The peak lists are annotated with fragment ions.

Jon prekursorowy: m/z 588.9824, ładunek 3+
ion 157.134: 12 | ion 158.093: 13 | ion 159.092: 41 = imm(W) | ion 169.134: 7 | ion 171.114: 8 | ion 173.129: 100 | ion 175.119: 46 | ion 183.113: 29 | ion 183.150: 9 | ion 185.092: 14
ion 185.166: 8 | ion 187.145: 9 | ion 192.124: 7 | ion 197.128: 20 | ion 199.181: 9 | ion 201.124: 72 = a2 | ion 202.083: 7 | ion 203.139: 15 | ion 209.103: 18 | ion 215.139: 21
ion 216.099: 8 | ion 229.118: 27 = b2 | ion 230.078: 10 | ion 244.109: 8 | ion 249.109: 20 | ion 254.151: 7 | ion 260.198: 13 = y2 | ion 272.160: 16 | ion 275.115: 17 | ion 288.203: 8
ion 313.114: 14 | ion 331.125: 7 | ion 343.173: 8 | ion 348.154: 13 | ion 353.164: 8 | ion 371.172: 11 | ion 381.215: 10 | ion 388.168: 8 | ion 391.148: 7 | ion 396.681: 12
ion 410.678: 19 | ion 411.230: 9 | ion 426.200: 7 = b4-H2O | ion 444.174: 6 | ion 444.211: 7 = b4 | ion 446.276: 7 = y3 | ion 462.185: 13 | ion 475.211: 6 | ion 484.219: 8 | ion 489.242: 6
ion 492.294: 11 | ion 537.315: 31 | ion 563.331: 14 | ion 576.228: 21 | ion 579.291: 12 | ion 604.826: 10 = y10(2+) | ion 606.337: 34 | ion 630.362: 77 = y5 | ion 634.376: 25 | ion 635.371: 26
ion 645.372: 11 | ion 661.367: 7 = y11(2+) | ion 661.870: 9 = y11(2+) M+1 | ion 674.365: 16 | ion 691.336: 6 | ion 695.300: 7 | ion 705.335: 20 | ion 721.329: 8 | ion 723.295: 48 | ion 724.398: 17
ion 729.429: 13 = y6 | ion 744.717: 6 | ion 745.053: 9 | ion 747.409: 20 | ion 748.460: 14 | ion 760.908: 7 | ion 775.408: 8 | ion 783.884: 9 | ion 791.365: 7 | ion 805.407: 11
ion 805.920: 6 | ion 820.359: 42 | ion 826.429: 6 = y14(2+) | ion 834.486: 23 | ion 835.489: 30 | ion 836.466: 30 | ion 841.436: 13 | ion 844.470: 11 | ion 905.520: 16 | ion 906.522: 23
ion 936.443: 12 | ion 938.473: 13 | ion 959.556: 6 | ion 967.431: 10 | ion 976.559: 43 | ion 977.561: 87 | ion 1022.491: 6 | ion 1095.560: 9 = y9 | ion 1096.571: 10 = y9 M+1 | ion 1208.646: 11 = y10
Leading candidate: LDNTLLDNHVPSWLK - confident, 99%
Molecular formula: C80H125N21O24
Explained intensity: 19%
Bond coverage: 9 of 14
Protein: Uncharacterized protein (CHLRE_16g657350v5, A8J8I4)
Position in protein: 182-196
Organism: Chlamydomonas reinhardtii
Observed mass: 1763.925 Da
Apparently also in the isolation window: TVAASLAAGLFR (2+), giving y1 (175.119); b3 (272.160); y4 (492.294); y5 (563.331); y8 (834.486); y9 (905.520); y10 (976.559)

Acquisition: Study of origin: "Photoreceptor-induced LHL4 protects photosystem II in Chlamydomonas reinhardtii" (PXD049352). Sample source (organism): Chlamydomonas reinhardtii. Protease: trypsin. Source instrument: Orbitrap Exploris 480.